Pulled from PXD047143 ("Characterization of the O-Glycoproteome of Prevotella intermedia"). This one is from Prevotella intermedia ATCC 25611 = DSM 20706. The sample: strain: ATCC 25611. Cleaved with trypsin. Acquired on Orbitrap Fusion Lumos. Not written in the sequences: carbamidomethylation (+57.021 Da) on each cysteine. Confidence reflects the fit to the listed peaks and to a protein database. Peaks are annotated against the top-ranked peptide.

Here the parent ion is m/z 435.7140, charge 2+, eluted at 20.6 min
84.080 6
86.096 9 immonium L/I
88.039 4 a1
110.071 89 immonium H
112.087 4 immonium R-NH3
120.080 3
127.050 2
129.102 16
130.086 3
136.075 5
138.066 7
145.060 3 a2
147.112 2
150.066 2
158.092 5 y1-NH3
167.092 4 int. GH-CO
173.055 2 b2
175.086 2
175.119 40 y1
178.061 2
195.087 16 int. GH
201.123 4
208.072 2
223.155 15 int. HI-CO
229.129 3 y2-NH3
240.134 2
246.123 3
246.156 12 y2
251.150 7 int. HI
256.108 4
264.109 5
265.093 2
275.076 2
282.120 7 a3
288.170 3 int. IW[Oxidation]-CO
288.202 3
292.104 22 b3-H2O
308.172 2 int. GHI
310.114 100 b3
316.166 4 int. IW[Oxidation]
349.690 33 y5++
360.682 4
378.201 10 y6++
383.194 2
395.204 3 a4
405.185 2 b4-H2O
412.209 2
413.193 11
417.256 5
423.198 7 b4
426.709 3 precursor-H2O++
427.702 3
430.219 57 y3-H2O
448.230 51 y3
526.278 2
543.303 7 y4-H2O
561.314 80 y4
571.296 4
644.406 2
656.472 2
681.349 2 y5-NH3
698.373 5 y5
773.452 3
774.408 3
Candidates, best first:
1. DGHIW[Oxidation]AR - fairly high, 90%
Modified residues: oxidation on W5 | Share of listed intensity explained: 83% | Backbone bonds with an ion: 6 of 6 | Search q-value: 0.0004 | Neutral mass: 869.413 Da | Order not shown by the fragments: none